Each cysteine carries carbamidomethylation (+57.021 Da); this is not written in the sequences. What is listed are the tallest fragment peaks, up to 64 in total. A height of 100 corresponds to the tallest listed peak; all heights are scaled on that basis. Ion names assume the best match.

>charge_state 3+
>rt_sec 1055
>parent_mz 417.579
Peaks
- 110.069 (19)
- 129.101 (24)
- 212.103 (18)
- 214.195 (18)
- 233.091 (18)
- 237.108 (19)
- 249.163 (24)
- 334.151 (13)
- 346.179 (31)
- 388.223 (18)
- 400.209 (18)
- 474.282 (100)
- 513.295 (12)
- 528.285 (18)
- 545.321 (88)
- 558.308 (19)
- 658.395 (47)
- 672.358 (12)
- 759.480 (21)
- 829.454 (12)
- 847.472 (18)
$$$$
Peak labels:
| m/z | ion |
|---|---|
| 129.101 | y1-H2O |
| 214.195 | a2 |
| 388.223 | b3-NH3 |
| 474.282 | y4 |
| 528.285 | y5-NH3 |
| 545.321 | y5 |
| 658.395 | y6 |
| 829.454 | y8-NH3 |
Putative peptide: KIYSTLAGNRK - 90%
Modified residues: none; Calculated mass: 1249.7143 Da; Share of listed intensity explained: 57%; Cleavages seen: 3 of 10; Source protein: Electrogenic aspartate/glutamate antiporter SLC25A13, mitochondrial (Slc25a13, Q9QXX4); Protein positions: 235-245; Protein's organism: Mus musculus; Residues the ladder does not order: K1-T5, G8-K11

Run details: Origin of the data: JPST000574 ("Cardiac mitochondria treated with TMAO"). The sample was prepared from Mus musculus. Conditions of this sample: run type: fraction series; material: cardiac mitochondria; extract: SDS-PAGE in-gel tryptic digest. The proteins had been digested by trypsin. Instrument | TripleTOF 5600.